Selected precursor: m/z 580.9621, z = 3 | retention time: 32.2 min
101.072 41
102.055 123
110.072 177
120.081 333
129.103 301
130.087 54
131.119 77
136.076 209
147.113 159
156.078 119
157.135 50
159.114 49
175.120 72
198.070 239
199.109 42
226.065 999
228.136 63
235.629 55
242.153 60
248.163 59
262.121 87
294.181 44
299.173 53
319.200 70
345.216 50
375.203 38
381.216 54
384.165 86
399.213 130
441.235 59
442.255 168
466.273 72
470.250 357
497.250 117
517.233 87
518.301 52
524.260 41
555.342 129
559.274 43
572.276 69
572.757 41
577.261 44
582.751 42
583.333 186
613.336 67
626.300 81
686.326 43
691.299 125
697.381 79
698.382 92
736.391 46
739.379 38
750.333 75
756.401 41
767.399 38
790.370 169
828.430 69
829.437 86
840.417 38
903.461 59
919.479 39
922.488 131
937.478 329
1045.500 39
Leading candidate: RQNAINSENTFFATK - 0.99
Modifications: none; Mass error: +3.1 ppm; Share of listed intensity explained: 35%; Bond coverage: 10 of 14; Protein match: Iron-sulfur cluster biogenesis chaperone, mitochondrial (SSQ1, Q05931); Protein positions: 94-108; Protein's organism: Saccharomyces cerevisiae; Precursor neutral mass: 1739.864 Da; Order not fixed by the main ion series: R1-N3, S7-E8, N9-T10
Ions assigned: imm Q 101.072, imm E 102.055, imm F 120.081, y(1)-18 129.103, y(1)-17 130.087, y(1) 147.113, b(4)^2 235.629, y(2) 248.163, NAI internal 299.173, y(3) 319.200, b(3) 399.213, a(4) 442.255, y(4) 466.273, b(4) 470.250, a(5) 555.342, b(5) 583.333, y(5) 613.336, b(6) 697.381, y(7) 828.430

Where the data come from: The sample was prepared from Saccharomyces cerevisiae. The sample: material: mitochondria; genotype: fmp40 deletion; method: Orbitrap Exploris 480, DDA positive mode. Proteolysis: trypsin. Acquired with HCD fragmentation.